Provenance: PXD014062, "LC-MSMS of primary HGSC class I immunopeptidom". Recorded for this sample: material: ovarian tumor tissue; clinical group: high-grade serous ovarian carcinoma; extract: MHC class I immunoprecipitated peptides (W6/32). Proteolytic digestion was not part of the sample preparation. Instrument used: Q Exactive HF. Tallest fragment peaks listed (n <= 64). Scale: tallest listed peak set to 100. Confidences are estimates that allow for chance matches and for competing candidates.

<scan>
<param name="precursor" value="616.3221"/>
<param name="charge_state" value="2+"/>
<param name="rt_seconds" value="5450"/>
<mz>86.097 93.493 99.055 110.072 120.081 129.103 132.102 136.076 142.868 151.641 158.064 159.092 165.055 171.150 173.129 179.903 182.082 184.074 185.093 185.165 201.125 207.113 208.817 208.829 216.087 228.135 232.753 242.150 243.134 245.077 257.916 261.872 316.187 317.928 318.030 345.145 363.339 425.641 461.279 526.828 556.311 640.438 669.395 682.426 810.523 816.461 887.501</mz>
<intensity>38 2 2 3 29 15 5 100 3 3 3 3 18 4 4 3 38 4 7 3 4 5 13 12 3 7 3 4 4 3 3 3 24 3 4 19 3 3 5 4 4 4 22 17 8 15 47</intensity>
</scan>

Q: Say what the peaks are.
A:
y1 182.08
y2 345.15
b5 556.31
b6 669.40
b7 816.46
b8 887.50
int(QI) 242.15
immonium L/I 86.10
immonium F 120.08
immonium Y 136.08

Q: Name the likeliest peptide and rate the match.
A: KLADQIFAYY
Estimated confidence: near certain
Not ruled out: none in contention

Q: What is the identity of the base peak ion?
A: The peak at m/z 136.076 is immonium Y: the immonium ion of tyrosine.